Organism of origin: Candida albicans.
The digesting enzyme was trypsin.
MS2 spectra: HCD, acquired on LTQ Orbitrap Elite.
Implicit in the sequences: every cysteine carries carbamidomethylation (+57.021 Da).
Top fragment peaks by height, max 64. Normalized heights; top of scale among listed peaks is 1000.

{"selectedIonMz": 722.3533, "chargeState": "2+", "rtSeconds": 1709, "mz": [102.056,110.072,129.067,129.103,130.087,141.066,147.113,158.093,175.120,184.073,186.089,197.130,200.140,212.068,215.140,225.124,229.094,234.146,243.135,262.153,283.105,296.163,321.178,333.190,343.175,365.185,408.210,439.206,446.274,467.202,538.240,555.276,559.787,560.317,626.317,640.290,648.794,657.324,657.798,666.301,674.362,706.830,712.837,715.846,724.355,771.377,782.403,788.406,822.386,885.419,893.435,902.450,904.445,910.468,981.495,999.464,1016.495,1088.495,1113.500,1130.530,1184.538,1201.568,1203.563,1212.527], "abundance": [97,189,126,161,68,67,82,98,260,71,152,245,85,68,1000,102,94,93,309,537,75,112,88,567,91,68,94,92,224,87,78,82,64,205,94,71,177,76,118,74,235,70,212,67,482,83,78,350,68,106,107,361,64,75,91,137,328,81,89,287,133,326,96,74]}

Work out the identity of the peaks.
175.120 → y1
262.153 → y2
333.190 → y3
446.274 → y4
560.317 → y5
674.362 → y6
788.406 → y7
902.450 → y8
1016.495 → y9
1130.530 → y10
1201.568 → y11
243.135 → b2
158.093 → y1-NH3
771.377 → y7-NH3
885.419 → y8-NH3
999.464 → y9-NH3
1113.500 → y10-NH3
1184.538 → y11-NH3
225.124 → b2-H2O
296.163 → b3-H2O
102.056 → a1
215.140 → a2
186.089 → int AN
229.094 → int NN

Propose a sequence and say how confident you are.
EIANNNNNNLASR, secure

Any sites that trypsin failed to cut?
Zero missed sites.

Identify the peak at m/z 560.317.
Identity of m/z 560.317: y5 - the last 5 residues (NLASR), charge 1+.

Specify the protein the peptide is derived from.
Uncharacterized protein (CAALFM_C700350CA, A0A1D8PQJ8), residues 183 to 195.